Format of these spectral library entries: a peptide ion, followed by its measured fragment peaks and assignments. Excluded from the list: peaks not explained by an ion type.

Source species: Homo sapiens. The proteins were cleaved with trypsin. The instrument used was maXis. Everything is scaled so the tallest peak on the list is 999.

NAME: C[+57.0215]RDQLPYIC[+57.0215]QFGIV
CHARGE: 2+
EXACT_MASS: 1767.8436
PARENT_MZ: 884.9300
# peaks
- 435.266 = 96 [y4]
- 645.316 = 166 [a5]
- 658.794 = 108 [b10-18^2]
- 673.311 = 999 [b5]
- 723.351 = 207 [y6]
- 826.392 = 92 [b13^2]
- 933.427 = 585 [b7]
- 1046.512 = 997 [b8]
- 1096.551 = 500 [y9]
END
Match probability: 0.99

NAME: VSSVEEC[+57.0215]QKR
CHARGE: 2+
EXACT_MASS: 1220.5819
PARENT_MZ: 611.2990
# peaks
- 360.673 = 20 [y5^2]
- 403.185 = 13 [internal SSVE]
- 502.256 = 16 [b5]
- 509.244 = 34 [y8-18^2]
- 574.270 = 16 [y4-17]
- 591.302 = 73 [y4]
- 720.349 = 39 [y5]
- 849.387 = 139 [y6]
- 948.461 = 38 [y7]
- 1035.493 = 260 [y8]
- 1105.489 = 17 [y9-17]
- 1122.513 = 321 [y9]
- 1221.592 = 999 [prec]
END
Match probability: 0.99